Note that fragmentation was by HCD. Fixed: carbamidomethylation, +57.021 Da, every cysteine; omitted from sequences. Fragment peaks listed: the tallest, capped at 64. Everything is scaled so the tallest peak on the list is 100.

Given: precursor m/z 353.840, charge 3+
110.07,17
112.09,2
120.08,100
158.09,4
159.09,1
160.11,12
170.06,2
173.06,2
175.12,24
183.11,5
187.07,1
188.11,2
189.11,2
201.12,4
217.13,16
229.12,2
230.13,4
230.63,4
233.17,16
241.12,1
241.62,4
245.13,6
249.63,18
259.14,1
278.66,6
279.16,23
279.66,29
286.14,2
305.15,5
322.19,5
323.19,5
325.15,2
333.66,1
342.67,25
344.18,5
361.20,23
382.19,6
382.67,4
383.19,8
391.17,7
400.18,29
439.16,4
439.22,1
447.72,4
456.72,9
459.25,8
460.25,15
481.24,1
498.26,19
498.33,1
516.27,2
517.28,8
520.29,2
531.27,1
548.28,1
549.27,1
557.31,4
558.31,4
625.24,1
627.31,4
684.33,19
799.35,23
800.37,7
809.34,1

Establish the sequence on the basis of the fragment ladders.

The precursor, m/z 353.840 with charge state 3+, has neutral mass 1058.498 Da.

From a start of water plus a proton (19.018), the y ions read from the C-terminal end:
y1 175.12: +156.10 = R
y2 361.20: +186.08 = W
y3 498.26: +137.06 = H
y4 627.31: +129.05 = E
y5 684.33: +57.02 = G
y6 799.35: +115.02 = D
Going from the last y ion to the whole peptide (MH+): 260.16 = a mass that would fit F + L/I

So far the sequence reads [260.16 Da]DGEHWR, with masses in place of the unread parts.

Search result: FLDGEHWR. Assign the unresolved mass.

260.16 = FL (calculated 260.152)
Whole peptide: calculated 1058.493 Da, measured 1058.498.

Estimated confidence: high
Fragment assignments:
immonium H 110.07
immonium R-NH3 112.09
immonium F 120.08
y1-NH3 158.09
immonium W 159.09
internal DG 173.06
y1 175.12
internal GE 187.07
internal LD-CO 201.12
internal LD 229.12
a2 233.17
y3-NH3++ 241.12
y3++ 249.63
internal LDG 286.14
y4-H2O++ 305.15
y5-H2O++ 333.66
y5++ 342.67
y2 361.20
y6-H2O++ 391.17
y6++ 400.18
internal DGEH 439.16
y7-H2O++ 447.72
y7++ 456.72
y3-NH3 481.24
y3 498.26
y4 627.31
y5 684.33
y6 799.35